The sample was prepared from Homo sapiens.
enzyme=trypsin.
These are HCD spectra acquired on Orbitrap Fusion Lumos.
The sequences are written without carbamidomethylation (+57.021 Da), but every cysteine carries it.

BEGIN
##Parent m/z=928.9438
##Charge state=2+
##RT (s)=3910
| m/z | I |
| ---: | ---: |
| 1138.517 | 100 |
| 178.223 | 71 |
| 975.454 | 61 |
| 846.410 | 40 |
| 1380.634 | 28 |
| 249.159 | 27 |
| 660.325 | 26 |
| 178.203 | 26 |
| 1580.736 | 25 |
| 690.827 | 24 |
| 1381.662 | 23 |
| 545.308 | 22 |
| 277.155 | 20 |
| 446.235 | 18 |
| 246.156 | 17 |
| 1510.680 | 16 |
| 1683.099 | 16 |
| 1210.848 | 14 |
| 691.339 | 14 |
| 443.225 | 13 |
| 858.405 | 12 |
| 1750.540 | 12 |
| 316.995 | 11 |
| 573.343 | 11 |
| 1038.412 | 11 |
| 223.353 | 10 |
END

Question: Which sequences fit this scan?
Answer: YLAEK(+114.04)YEWDVAEAR
Reliability: 99%
Other possibilities: none found

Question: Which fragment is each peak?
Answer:
y2	246.156
a2	249.159
b2	277.155
int AEK(+114.04)	443.225
y4	446.235
y5	545.308
y6	660.325
y10^2	690.827
y7	846.410
y8	975.454
y9	1138.517
y12	1580.736

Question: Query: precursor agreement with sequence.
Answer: Calculation gives m/z 928.9443, hence an error of -0.6 ppm.